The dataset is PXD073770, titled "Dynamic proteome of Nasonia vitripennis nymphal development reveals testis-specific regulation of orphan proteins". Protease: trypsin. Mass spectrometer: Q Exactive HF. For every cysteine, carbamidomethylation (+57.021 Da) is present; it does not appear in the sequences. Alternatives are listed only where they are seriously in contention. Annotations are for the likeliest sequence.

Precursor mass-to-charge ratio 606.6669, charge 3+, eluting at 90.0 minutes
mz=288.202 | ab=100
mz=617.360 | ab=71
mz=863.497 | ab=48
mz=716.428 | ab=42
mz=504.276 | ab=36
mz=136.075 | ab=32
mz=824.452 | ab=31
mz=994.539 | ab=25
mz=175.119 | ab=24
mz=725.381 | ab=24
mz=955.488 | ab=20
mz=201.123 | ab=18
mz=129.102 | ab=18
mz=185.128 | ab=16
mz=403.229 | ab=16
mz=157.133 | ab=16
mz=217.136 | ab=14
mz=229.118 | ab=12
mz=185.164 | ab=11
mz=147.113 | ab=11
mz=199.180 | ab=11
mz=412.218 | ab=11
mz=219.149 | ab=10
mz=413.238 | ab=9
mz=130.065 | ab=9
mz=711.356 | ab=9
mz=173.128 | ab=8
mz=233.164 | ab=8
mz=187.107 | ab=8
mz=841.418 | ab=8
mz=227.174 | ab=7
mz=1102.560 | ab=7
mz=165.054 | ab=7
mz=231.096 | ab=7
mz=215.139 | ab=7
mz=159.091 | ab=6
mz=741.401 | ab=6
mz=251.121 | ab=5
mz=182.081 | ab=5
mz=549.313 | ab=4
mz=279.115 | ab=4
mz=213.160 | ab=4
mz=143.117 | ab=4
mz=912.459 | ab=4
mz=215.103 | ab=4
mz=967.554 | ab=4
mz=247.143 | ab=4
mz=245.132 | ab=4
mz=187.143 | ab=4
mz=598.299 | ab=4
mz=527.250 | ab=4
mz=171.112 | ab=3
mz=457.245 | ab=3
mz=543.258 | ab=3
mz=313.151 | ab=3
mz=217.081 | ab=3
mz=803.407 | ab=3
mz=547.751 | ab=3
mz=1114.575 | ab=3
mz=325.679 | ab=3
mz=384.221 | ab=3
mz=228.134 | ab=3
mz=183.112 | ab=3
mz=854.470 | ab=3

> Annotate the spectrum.
y1 +R 175.12, y2 +I 288.20, y3 +D 403.23, y4 +T 504.28, y5 +L 617.36, y6 +V 716.43, y7 +F 863.50, y8 +M 994.54, b2 +LA 185.13, b4 +LD 413.24, b8 725.38, b9 +V 824.45, b10 +M 955.49, b11 +F 1102.56, a2 157.13, internal VL-CO 185.16, internal LT-CO 187.14, internal LD-CO 201.12, internal VL 213.16, internal LT 215.14, internal TD 217.08, internal FV-CO 219.15, internal AGV 228.13, internal LD 229.12, internal FV 247.14, internal MF-CO 251.12, internal MF 279.12, internal PSAG 313.15, internal PSAGV 412.22, internal PSAGVM 543.26

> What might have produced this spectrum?
LALDPSAGVMFVLTDIR
Confidence: 99%
Could also be: nothing close

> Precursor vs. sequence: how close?
The calculated m/z is 606.6658, so the error is +1.7 ppm.